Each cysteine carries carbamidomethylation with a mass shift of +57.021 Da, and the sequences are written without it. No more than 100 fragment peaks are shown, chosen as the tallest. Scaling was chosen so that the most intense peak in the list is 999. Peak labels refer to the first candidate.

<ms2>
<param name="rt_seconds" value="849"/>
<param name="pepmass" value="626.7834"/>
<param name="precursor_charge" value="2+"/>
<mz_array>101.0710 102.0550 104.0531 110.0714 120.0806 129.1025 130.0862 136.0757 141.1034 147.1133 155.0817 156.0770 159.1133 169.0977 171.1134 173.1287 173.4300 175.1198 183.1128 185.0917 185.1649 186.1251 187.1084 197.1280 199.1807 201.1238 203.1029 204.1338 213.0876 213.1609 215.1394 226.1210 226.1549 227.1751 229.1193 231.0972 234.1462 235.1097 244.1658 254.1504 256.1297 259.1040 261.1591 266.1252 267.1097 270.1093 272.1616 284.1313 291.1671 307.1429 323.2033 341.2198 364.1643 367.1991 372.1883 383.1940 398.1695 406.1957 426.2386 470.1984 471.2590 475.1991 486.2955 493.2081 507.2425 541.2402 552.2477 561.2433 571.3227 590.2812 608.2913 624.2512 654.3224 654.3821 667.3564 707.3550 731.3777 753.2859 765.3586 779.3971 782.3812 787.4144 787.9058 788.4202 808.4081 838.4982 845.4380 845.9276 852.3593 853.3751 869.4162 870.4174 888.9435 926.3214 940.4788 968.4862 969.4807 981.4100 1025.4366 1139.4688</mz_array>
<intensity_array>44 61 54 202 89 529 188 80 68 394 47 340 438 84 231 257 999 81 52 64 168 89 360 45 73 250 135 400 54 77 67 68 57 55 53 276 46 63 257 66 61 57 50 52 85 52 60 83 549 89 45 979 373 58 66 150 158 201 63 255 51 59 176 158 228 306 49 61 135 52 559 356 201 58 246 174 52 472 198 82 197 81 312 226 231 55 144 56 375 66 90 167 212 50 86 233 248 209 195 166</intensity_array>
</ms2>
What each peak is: 129.1025: y1-18, 753.2859: y6, 147.1133: y1, 852.3593: y7, 364.1643: y3, 624.2512: y5, 244.1658: a3, 171.1134: b2, 981.4100: y8, 130.0862: y1-17, 1139.4688: y10, 493.2081: y4, 383.1940: b4-18, 307.1429: y2, 254.1504: b3-18, 102.0550: imm. E, 561.2433: y10-18^2, 272.1616: b3, 475.1991: y4-18, 104.0531: imm. M
Peptide: LGTEVEMEGCK
P(correct): 99%
Modifications: only the fixed ones
Molecular formula: C50H85N13O20S2
Mass error: +3.8 ppm
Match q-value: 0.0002

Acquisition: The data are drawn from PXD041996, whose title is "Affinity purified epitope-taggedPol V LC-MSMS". Sample: Arabidopsis thaliana. Sample conditions: strain: T87 cell line; material: cultured cells; genotype: stably expressing 3xFLAG-10xHis-NRPE1 and GFP; extract: anti-FLAG affinity purified Pol V complex; medium: JPL3 medium. Cleavage enzyme: trypsin. The peptide ions were fragmented by HCD; the mass spectrometer was Q Exactive.